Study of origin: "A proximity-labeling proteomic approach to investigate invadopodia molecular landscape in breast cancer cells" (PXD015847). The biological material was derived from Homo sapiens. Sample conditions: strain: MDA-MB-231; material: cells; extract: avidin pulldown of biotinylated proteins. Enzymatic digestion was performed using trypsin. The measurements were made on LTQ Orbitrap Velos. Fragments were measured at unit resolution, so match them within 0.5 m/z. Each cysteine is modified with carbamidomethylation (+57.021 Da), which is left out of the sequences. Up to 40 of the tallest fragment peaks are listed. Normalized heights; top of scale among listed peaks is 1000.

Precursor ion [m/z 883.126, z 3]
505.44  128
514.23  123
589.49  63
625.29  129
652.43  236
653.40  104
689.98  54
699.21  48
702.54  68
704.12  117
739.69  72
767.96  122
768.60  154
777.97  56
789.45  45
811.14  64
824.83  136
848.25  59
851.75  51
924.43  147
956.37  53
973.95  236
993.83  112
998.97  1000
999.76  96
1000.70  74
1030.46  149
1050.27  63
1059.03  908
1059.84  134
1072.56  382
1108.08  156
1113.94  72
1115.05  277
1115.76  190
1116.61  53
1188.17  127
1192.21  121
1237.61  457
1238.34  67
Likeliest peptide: (+27.99)-STTTIGLVQALGAHLYQNVFACVR
Confidence: long shot, 30%
Other candidates: S(+27.99)TTTIGLVQALGAHLYQNVFACVR - long shot, 15%; ST(+27.99)TTIGLVQALGAHLYQNVFACVR - long shot, 15%; STT(+27.99)TIGLVQALGAHLYQNVFACVR - long shot, 15%
Precursor neutral mass: 2646.356 Da
Fragment matches under the best match: 505.44 -> y4, 589.49 -> b6, 652.43 -> y5, 653.40 -> y5 isotope, 689.98 -> b14^2+, 702.54 -> b7, 704.12 -> y11^2+, 739.69 -> y12^2+, 767.96 -> y13^2+, 824.83 -> y14^2+, 924.43 -> y16^2+, 973.95 -> y17^2+, 993.83 -> y8, 998.97 -> b19^2+, 1030.46 -> y18^2+, 1059.03 -> y19^2+, 1072.56 -> b20^2+, 1108.08 -> b21^2+, 1113.94 -> b11, 1115.05 -> y20^2+, 1237.61 -> b23^2+